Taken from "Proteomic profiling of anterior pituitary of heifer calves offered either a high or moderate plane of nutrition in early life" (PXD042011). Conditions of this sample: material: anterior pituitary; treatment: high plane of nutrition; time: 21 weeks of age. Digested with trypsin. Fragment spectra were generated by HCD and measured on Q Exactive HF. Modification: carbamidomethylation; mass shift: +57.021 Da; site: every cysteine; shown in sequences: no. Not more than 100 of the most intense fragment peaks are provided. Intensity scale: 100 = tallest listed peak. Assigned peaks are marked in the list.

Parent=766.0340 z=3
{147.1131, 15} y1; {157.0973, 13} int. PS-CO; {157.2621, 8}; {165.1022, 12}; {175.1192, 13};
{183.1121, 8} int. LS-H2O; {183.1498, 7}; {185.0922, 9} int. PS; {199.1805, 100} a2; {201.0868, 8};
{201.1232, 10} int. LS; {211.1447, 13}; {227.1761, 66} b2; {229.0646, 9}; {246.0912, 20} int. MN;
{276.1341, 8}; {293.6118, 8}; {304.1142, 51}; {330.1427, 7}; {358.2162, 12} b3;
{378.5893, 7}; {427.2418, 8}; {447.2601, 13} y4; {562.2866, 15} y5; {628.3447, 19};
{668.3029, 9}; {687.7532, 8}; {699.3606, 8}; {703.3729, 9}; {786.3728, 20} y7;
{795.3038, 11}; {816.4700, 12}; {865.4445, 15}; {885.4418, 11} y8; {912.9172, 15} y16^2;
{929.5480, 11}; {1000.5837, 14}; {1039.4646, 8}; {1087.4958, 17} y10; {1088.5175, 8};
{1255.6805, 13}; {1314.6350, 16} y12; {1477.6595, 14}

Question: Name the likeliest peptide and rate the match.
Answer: LIMNPSYYNLSDVSHDSVNK
Reliability: high, 99%

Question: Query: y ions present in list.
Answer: y1, y4, y5, y7, y8, y10, y12 and y16.